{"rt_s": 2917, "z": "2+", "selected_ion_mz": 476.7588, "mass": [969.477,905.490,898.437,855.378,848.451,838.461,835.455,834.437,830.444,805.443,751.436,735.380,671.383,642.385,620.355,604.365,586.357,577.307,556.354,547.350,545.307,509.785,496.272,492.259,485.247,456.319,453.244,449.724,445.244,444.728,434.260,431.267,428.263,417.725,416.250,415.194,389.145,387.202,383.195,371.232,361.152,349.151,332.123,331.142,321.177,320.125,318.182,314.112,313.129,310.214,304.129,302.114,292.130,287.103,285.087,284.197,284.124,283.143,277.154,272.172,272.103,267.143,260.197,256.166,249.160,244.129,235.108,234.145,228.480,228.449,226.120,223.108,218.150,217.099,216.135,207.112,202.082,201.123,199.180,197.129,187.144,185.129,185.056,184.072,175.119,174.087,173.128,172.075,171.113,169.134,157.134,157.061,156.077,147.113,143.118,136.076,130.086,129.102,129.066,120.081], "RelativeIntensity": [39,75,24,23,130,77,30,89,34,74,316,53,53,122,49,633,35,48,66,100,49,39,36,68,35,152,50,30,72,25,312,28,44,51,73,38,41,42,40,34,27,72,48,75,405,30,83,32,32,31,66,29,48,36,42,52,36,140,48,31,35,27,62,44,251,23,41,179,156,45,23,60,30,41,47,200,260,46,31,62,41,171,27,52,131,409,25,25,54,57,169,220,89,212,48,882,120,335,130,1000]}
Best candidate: NSFGILSSK
Match probability: 99%
Other contenders: none in contention
PTMs: none
Share of listed intensity explained: 52%
Bonds covered: 8 of 8
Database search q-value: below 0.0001
Residues the ladder does not order: none
Peak identities: 147.113 is y1, 234.145 is y2, 321.177 is y3, 434.260 is y4, 547.350 is y5, 604.365 is y6, 751.436 is y7, 838.461 is y8, 202.082 is b2, 349.151 is b3, 129.102 is y1-H2O, 130.086 is y1-NH3, 216.135 is y2-H2O, 416.250 is y4-H2O, 586.357 is y6-H2O, 184.072 is b2-H2O, 185.056 is b2-NH3, 331.142 is b3-H2O, 332.123 is b3-NH3, 389.145 is b4-NH3, 174.087 is a2, 143.118 is GI-CO internal, 171.113 is GI internal, 173.128 is LS-CO internal, 201.123 is LS internal, 207.112 is SF-CO internal, 217.099 is SF-H2O internal, 235.108 is SF internal, 284.197 is GIL internal, 292.130 is SFG internal, 318.182 is FGI internal, 371.232 is GILS internal, 431.267 is FGIL internal, 120.081 is Imm-F

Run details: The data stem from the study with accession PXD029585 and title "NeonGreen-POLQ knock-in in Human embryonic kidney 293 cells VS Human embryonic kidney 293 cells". Sample from Homo sapiens. Conditions of this sample: strain: HEK-293T; material: nuclear extract; extract: mNeonGreen-Trap immunoprecipitation. For digestion, trypsin was used. The peptide ions were fragmented by HCD; the mass spectrometer was Orbitrap Exploris 480.